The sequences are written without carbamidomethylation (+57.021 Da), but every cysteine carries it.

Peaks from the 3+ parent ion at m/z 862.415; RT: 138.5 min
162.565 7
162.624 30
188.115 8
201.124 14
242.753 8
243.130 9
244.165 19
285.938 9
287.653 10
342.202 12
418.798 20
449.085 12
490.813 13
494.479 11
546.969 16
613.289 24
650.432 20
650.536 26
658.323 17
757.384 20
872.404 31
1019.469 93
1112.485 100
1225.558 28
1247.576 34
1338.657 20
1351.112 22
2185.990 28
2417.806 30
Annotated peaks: y2 244.165 | internal LID 342.202 | b12²⁺ 613.289 | y6 658.323 | y7 757.384 | y8 872.404 | y9 1019.469 | b11 1112.485 | b12 1225.558 | y11 1247.576 | b13 1338.657
Shortlist:
1. DGQGLASHCSVLIDIFDVNDNAPK [90%]
Theoretical neutral mass: 2584.2228 Da
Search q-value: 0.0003
Source protein: Protocadherin gamma-A2-like isoform X31 (LOC113113621, A0A6P6QRL5)
Location: 311-334
Observed mass: 2584.223 Da
Stretches of unproven order: D1-V11, D14-I15, N19-A22, P23-K24

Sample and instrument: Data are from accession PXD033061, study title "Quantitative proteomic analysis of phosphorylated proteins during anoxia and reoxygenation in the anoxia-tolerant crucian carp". Sample source (organism): Carassius carassius. Recorded for this sample: material: brain; extract: phosphopeptides (TiO2 enrichment). Digestion: trypsin. MS used: Q Exactive.